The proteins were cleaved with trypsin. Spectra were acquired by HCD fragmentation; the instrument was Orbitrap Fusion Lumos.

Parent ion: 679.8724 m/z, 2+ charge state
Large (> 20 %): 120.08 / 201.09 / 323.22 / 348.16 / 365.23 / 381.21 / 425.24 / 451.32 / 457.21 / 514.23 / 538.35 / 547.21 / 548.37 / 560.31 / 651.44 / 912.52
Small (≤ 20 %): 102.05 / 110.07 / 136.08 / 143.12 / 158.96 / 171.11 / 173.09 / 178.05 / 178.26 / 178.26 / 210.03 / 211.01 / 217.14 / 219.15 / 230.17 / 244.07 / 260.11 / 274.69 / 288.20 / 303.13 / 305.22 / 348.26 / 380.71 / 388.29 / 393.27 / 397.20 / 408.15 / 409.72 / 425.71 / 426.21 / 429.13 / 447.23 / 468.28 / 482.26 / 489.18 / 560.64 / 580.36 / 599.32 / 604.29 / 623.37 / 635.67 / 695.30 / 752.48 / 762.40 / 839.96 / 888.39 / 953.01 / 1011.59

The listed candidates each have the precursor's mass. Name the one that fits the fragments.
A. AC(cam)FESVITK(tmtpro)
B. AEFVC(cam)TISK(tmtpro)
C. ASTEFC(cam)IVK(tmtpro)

Answer: B, AEFVC(cam)TISK(tmtpro).

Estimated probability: 99%
Peak annotations: 451.32 y1, 538.35 y2, 651.44 y3, 752.48 y4, 912.52 y5, 1011.59 y6, 201.09 b2, 348.16 b3, 447.23 b4, 173.09 a2, 102.05 Imm-E, 120.08 Imm-F, 305.22 cleaved tag